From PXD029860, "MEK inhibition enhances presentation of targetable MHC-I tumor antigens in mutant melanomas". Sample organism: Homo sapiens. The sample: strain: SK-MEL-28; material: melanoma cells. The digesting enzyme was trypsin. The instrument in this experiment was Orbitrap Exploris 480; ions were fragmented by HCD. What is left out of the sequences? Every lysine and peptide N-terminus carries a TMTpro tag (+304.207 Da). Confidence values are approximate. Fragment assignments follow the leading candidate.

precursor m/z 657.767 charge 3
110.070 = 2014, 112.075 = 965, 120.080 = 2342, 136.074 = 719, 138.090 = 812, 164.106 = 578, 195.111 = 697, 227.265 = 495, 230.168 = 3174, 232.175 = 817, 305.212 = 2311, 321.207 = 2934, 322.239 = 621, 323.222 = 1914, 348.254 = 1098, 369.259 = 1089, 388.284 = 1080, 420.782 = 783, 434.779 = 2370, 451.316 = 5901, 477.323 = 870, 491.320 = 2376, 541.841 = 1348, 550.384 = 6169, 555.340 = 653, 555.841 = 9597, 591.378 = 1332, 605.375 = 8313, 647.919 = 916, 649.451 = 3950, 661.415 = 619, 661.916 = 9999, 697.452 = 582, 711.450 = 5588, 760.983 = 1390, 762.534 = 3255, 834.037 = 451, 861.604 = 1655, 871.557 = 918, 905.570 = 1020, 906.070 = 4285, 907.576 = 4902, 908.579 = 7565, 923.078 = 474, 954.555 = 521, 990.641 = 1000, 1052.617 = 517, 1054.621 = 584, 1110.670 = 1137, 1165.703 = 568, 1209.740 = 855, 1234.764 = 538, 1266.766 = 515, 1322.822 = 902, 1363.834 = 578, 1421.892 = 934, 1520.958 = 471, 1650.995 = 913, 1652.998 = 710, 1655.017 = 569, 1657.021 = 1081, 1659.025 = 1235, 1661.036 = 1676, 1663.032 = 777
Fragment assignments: 661.916: b6^2, 555.841: b4^2, 605.375: b5^2, 550.384: y2, 451.316: y1, 711.450: b7^2, 649.451: y3, 762.534: y4, 491.320: b3^2, 434.779: b2^2, 305.212: cleaved tag, 861.604: y5, 760.983: b8^2, 1110.670: b4, 369.259: b1^2, 990.641: y6, 1421.892: b7, 1322.822: b6, 1209.740: b5, 1234.764: y8, 1520.958: b8
Rank 1: KMLEVLVVK, probability 99%
Mods: only the fixed ones | Molecular formula: C73[13C]21H166N14[15N]6O21S | Calculated monoisotopic mass: 1970.2784 Da | Backbone bonds with an ion: 8 of 8 | Species: Homo sapiens